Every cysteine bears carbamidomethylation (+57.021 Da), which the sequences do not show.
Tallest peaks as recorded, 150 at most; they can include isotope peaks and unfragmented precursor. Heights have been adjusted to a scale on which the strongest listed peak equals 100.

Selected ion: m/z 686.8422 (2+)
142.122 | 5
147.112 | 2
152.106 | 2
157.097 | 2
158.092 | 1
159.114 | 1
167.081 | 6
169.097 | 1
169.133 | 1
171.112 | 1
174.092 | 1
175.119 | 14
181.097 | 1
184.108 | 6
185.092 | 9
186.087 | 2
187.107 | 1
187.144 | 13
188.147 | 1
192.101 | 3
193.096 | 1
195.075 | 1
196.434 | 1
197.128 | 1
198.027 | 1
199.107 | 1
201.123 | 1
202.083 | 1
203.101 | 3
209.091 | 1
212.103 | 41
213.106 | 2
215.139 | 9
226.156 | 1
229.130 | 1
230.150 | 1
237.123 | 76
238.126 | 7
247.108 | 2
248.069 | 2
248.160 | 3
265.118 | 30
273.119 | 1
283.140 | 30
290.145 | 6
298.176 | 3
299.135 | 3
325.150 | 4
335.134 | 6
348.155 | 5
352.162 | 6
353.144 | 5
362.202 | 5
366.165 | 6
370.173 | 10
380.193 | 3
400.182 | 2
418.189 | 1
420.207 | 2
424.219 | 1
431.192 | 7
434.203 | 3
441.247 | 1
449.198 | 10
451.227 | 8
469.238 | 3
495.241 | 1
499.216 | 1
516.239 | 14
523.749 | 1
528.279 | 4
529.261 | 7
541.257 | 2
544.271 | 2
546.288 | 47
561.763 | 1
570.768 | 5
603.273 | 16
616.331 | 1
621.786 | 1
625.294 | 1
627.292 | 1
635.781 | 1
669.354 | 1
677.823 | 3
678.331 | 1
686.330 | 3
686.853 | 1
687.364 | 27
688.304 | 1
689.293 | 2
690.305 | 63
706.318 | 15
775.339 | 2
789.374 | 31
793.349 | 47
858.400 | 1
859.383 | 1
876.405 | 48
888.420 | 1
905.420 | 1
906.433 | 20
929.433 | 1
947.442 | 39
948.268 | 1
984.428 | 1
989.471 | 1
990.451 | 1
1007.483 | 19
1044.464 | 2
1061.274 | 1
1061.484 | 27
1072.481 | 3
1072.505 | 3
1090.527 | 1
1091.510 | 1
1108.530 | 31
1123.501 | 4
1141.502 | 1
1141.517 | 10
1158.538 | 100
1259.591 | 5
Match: LTPNASVSSPEDR
Posterior probability: 0.90
Other candidates: -
PTMs: none
Molecular formula: C56H93N17O23
Precursor mass error: +5.0 ppm
Backbone bonds with an ion: 11 of 12
Protein match: Trifunctional enzyme subunit alpha, mitochondrial (ech-1.2, Q9GYT0)
Species: Caenorhabditis elegans
Observed mass: 1371.670 Da
Order taken from the database: P10-E11
Matched peaks: {"175.12": "y1", "290.15": "y2", "516.24": "y4", "603.27": "y5", "690.31": "y6", "789.37": "y7", "876.41": "y8", "947.44": "y9", "1061.48": "y10", "1158.54": "y11", "1259.59": "y12", "215.14": "b2", "158.09": "y1-NH3", "273.12": "y2-NH3", "499.22": "y4-NH3", "858.40": "y8-H2O", "859.38": "y8-NH3", "929.43": "y9-H2O", "1044.46": "y10-NH3", "1141.52": "y11-NH3", "570.77": "y11-H2O++", "621.79": "y12-NH3++", "197.13": "b2-H2O", "187.14": "a2", "157.10": "int(SP-CO)", "159.11": "int(SV-CO)", "167.08": "int(SP-H2O)", "169.10": "int(SV-H2O)", "171.11": "int(TP-CO)", "181.10": "int(TP-H2O)", "184.11": "int(PN-CO)", "185.09": "int(SP)", "186.09": "int(NA)", "187.11": "int(SV)", "199.11": "int(TP)", "212.10": "int(PN)", "283.14": "int(PNA)", "370.17": "int(PNAS)", "469.24": "int(PNASV)", "188.15": "a2 isotope", "213.11": "int(PN) isotope"}

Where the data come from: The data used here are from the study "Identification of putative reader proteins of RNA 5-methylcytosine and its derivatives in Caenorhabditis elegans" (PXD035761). The origin of the sample is Caenorhabditis elegans. Protease: trypsin. Data were collected on Q Exactive. Fragments with a clear isotope pattern were recalculated as singly charged ions.